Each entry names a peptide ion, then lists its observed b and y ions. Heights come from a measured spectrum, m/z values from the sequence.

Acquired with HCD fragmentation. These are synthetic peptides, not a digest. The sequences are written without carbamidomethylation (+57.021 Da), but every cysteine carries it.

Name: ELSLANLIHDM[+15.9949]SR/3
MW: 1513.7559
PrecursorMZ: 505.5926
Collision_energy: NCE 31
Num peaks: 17
175.12 40 y1
243.13 100 b2
331.14 150 y5(2+)
387.68 130 y6(2+)
409.19 50 y3
444.22 110 y7(2+)
501.25 330 y8(2+)
524.21 130 y4
536.76 999 y9(2+)
593.31 210 y10(2+)
636.82 460 y11(2+)
661.27 480 y5
693.36 30 y12(2+)
774.36 200 y6
887.44 50 y7
1001.48 30 y8
1072.52 30 y9

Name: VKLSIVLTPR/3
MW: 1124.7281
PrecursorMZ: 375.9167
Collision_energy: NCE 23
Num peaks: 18
175.12 50 y1
187.11 30 y3(2+)
228.17 20 b2
243.66 50 y4(2+)
271.19 20 b5(2+)
272.17 240 y2
293.19 30 y5(2+)
320.72 20 b6(2+)
341.25 20 b3
373.22 500 y3
393.25 30 y7(2+)
428.29 50 b4
486.30 999 y4
513.84 30 y9(2+)
541.37 410 b5
585.37 120 y5
640.44 180 b6
753.52 30 b7

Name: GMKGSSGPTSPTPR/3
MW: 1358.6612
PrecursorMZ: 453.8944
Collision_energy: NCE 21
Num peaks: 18
189.07 27 b2
235.64 315 y4(2+)
272.17 41 y2
279.16 150 y5(2+)
351.67 41 b8(2+)
373.22 55 y3
378.21 137 y7(2+)
402.19 137 b9(2+)
445.71 82 b10(2+)
461.22 14 b5
470.27 999 y4
548.25 41 b6
557.30 410 y5
586.31 55 y12(2+)
605.27 301 b7
658.35 192 y6
803.37 110 b9
890.40 110 b10

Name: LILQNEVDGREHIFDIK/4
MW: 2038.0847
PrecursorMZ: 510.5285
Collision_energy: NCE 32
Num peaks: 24
147.11 370 y1
227.18 430 b2
260.20 999 y2
340.26 30 b3
372.20 20 y9(3+)
375.22 90 y3
468.32 20 b4
522.29 160 y4
557.80 280 y9(2+)
567.28 50 y14(3+)
582.36 20 b5
593.97 40 b15(3+)
604.98 50 y15(3+)
615.32 250 y10(2+)
635.38 60 y5
664.85 200 y11(2+)
711.40 20 b6
729.37 140 y12(2+)
772.44 30 y6
786.39 739 y13(2+)
850.42 190 y14(2+)
906.97 30 y15(2+)
1114.60 20 y9
1229.63 20 y10

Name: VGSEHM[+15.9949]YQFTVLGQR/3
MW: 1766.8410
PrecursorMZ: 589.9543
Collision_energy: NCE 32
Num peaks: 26
157.10 110 b2
175.12 190 y1
237.15 30 y4(2+)
244.13 20 b3
286.68 20 y5(2+)
303.18 50 y2
360.20 669 y3
410.67 40 b7(2+)
473.28 999 y4
474.70 200 b8(2+)
510.23 60 b5
548.23 40 b9(2+)
572.35 709 y5
598.76 90 b10(2+)
657.27 70 b6
673.40 609 y6
698.35 40 y11(2+)
806.38 50 y13(2+)
820.33 90 b7
820.47 400 y7
834.89 140 y14(2+)
948.39 190 b8
1095.46 60 b9
1111.59 30 y9
1196.50 40 b10
1295.57 20 b11

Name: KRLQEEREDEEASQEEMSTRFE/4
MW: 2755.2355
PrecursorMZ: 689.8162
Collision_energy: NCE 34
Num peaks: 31
148.06 230 y1
226.12 30 y3(2+)
285.20 30 b2
295.13 130 y2
320.16 30 y5(2+)
328.20 20 b5(2+)
385.68 30 y6(2+)
438.55 20 b10(3+)
451.23 130 y3
470.77 40 b7(2+)
481.57 140 b11(3+)
505.25 130 b12(3+)
534.26 130 b13(3+)
552.28 300 y4
576.94 30 b14(3+)
592.80 290 b9(2+)
619.96 40 b15(3+)
639.31 999 y5
655.39 60 b5
657.33 210 b10(2+)
662.97 20 b16(3+)
721.85 729 b11(2+)
757.37 659 b12(2+)
770.35 709 y6
800.88 400 b13(2+)
821.38 100 b20(3+)
864.91 400 b14(2+)
899.39 320 y7
929.43 320 b15(2+)
993.95 260 b16(2+)
1028.44 170 y8

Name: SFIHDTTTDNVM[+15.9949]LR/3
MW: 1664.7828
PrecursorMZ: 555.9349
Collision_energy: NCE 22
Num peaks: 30
175.12 80 y1
218.12 20 y3(2+)
235.11 170 b2
267.66 120 y4(2+)
288.20 220 y2
324.68 160 y5(2+)
351.17 60 b6(2+)
382.19 120 y6(2+)
401.69 90 b7(2+)
432.72 210 y7(2+)
435.24 999 y3
452.21 30 b8(2+)
485.25 60 b4
509.73 290 b9(2+)
534.31 500 y4
566.75 280 b10(2+)
600.28 20 b5
616.28 200 b11(2+)
648.35 609 y5
659.81 20 y11(2+)
689.80 30 b12(2+)
701.33 200 b6
716.35 220 y12(2+)
746.34 240 b13(2+)
763.38 629 y6
802.37 340 b7
864.42 230 y7
903.42 110 b8
1018.45 230 b9
1132.49 270 b10

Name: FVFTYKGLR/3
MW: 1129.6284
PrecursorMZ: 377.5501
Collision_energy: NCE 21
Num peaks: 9
247.14 90 b2
318.70 30 y5(2+)
345.22 70 y3
369.22 100 y6(2+)
442.75 999 y7(2+)
473.32 50 y4
492.29 340 y8(2+)
636.38 70 y5
737.43 40 y6

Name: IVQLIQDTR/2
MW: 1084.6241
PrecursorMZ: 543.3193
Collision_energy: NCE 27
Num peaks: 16
175.12 30 y1
213.16 470 b2
260.13 20 y4(2+)
276.17 390 y2
316.67 60 y5(2+)
341.22 599 b3
391.19 170 y3
437.24 290 y7(2+)
454.30 230 b4
486.78 110 y8(2+)
519.25 509 y4
567.39 60 b5
632.34 639 y5
745.42 719 y6
873.48 999 y7
972.55 90 y8